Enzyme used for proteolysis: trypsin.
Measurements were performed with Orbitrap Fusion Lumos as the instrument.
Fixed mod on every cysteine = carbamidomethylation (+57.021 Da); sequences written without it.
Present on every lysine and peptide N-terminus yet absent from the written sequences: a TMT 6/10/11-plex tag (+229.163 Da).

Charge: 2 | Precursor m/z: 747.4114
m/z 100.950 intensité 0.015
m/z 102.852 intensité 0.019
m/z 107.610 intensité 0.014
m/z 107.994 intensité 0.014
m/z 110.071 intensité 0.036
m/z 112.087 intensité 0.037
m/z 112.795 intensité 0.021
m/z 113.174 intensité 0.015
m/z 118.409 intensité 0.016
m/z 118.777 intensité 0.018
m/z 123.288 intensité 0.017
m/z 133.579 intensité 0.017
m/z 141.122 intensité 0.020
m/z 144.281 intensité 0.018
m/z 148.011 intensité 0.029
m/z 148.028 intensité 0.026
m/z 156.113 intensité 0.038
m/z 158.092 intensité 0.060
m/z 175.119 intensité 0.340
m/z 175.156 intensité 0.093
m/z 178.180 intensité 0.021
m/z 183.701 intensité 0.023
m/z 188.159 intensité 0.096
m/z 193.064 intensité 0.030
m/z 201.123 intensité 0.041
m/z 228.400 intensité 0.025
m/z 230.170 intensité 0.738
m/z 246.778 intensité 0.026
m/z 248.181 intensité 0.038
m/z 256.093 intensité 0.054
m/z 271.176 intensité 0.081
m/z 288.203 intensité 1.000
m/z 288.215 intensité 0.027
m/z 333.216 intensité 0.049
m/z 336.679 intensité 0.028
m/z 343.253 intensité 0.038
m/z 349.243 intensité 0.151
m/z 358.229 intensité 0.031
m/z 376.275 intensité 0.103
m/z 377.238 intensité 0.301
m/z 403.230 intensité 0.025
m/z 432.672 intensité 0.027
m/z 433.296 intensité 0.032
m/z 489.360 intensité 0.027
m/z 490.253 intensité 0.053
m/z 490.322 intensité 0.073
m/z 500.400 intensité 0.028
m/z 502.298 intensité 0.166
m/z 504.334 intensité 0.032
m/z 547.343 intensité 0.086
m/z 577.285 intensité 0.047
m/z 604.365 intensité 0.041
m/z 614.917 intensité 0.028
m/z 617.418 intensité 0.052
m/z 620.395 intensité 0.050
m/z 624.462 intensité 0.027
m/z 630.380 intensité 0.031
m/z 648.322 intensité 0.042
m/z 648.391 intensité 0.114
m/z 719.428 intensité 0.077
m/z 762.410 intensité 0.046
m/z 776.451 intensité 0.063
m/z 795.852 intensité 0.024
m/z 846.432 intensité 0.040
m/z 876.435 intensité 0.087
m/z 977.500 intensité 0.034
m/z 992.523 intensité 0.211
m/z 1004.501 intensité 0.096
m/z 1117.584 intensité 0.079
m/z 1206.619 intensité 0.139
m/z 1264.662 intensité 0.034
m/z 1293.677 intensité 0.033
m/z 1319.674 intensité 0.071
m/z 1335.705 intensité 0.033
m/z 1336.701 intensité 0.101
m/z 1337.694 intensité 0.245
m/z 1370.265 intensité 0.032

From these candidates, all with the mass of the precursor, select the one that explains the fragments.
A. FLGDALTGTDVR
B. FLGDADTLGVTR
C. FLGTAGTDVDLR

C, FLGTAGTDVDLR. Ion matches (b and y): 8 for A, 6 for B and 15 for C.

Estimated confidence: 0.99
Matched peaks: imm(R-NH3) 112.087, y1-NH3 158.092, y1 175.119, cleaved tag 230.170, y2-NH3 271.176, y2 288.203, a1 349.243, b1 377.238, y3 403.230, b2 490.322, y4 502.298, b3 547.343, a4 620.395, b4-H2O 630.380, b4 648.391, b5 719.428, b6 776.451, y8 846.432, b8 992.523, y10 1004.501, y11 1117.584, b10 1206.619